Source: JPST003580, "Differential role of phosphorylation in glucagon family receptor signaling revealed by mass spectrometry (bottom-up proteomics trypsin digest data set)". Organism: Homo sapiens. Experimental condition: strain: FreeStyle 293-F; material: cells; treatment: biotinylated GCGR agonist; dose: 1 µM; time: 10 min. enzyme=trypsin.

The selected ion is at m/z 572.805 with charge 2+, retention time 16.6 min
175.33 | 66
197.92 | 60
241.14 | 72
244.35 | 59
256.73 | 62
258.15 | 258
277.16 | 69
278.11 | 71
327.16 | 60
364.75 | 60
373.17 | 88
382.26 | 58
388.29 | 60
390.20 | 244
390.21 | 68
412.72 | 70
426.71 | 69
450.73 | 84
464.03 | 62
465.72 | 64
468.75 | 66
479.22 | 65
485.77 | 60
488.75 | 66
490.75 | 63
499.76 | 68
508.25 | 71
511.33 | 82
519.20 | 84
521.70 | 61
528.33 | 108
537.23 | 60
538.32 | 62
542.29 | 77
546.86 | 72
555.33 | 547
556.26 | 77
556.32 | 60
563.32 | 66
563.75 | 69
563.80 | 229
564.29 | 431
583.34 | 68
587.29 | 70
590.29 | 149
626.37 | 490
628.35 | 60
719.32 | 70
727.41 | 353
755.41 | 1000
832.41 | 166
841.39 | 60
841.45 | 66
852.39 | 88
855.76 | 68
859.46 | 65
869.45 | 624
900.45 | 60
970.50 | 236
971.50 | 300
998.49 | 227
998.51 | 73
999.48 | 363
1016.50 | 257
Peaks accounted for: 390.20 = y3+ | 719.32 = y6+ | 832.41 = y7+ | 555.33 = b4+ | 626.37 = b5+ | 755.41 = b6+ | 869.45 = b7+ | 998.49 = b8+ | 499.76 = b8++ | 258.15 = y2-H2O+ | 373.17 = y3-NH3+ | 970.50 = y8-H2O+ | 971.50 = y8-NH3+ | 426.71 = b7-NH3++ | 490.75 = b8-H2O++ | 727.41 = a6+ | 841.45 = a7+ | 563.80 = precursor-H2O++ | 564.29 = precursor-NH3++
Call: (+57.02)-VRIEAENEK
ID confidence: weak
Alternatives: n/a